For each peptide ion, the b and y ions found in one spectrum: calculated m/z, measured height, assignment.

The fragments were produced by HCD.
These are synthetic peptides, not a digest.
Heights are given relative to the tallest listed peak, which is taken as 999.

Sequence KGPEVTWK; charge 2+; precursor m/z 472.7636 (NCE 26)
-----
147.113  220 = y1;
186.124  69 = b2;
333.192  122 = y2;
380.205  195 = y6^2+;
399.711  8 = b7^2+;
408.716  17 = y7^2+;
412.219  30 = b4;
434.240  121 = y3;
511.287  70 = b5;
533.308  91 = y4;
612.335  126 = b6;
662.351  38 = y5;
759.404  291 = y6;
798.414  209 = b7;
816.425  999 = y7
-----

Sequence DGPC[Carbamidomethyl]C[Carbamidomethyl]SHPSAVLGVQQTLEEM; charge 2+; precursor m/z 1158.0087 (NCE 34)
-----
150.058  410 = y1;
270.108  100 = b3;
279.101  166 = y2;
408.144  201 = y3;
535.195  103 = b10^2+;
584.729  257 = b11^2+;
641.271  223 = b12^2+;
669.782  817 = b13^2+;
719.316  268 = b14^2+;
814.261  999 = b7;
847.375  253 = b16^2+;
897.898  258 = b17^2+;
998.345  212 = b9;
1069.383  512 = b10;
1168.451  918 = b11;
1281.535  738 = b12;
1338.557  389 = b13;
1437.625  683 = b14
-----

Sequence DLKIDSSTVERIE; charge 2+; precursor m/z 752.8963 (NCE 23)
-----
148.060  15 = y1;
229.118  33 = b2;
261.145  16 = y2;
357.213  206 = b3;
417.246  114 = y3;
470.297  500 = b4;
546.288  99 = y4;
585.324  249 = b5;
622.828  182 = b11^2+;
638.841  999 = y11^2+;
645.357  76 = y5;
672.356  55 = b6;
679.370  502 = b12^2+;
695.383  899 = y12^2+;
746.404  118 = y6;
759.388  35 = b7;
833.436  149 = y7;
860.436  33 = b8;
920.468  335 = y8;
959.504  49 = b9;
1035.495  731 = y9;
1088.547  34 = b10;
1148.579  620 = y10;
1276.674  38 = y11
-----

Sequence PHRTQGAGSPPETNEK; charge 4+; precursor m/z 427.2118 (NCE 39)
-----
147.113  805 = y1;
235.119  345 = b2;
276.155  242 = y2;
339.178  240 = b6^2+;
374.696  357 = b7^2+;
403.207  999 = b8^2+;
446.723  972 = b9^2+;
491.243  614 = y14^3+;
491.246  614 = y4;
620.289  408 = y5;
717.341  708 = y6;
805.406  569 = b8
-----

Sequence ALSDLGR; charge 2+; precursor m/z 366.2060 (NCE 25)
-----
175.119  17 = y1;
185.128  152 = b2;
232.140  29 = y2;
272.160  13 = b3;
274.145  6 = y5^2+;
330.687  20 = y6^2+;
345.224  225 = y3;
387.187  4 = b4;
460.251  89 = y4;
500.271  3 = b5;
547.283  999 = y5;
660.367  33 = y6
-----

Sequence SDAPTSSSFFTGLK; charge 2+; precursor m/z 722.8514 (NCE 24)
-----
147.113  19 = y1;
203.066  95 = b2;
260.197  5 = y2;
274.103  95 = b3;
317.218  23 = y3;
371.156  20 = b4;
418.266  26 = y4;
472.204  14 = b5;
537.777  5 = y10^2+;
559.236  13 = b6;
565.334  19 = y5;
586.303  999 = y11^2+;
621.822  241 = y12^2+;
646.268  8 = b7;
679.335  2 = y13^2+;
712.403  25 = y6;
733.300  4 = b8;
799.435  59 = y7;
880.368  3 = b9;
886.467  85 = y8;
973.499  117 = y9;
1027.437  3 = b10;
1074.547  99 = y10;
1128.484  3 = b11;
1171.599  172 = y11;
1242.636  14 = y12;
1298.590  4 = b13
-----

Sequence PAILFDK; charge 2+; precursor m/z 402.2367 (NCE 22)
-----
147.113  220 = y1;
169.097  701 = b2;
262.140  137 = y2;
282.181  289 = b3;
318.192  14 = y5^2+;
395.265  109 = b4;
409.208  210 = y3;
522.292  390 = y4;
635.376  999 = y5;
657.361  153 = b6;
706.413  892 = y6
-----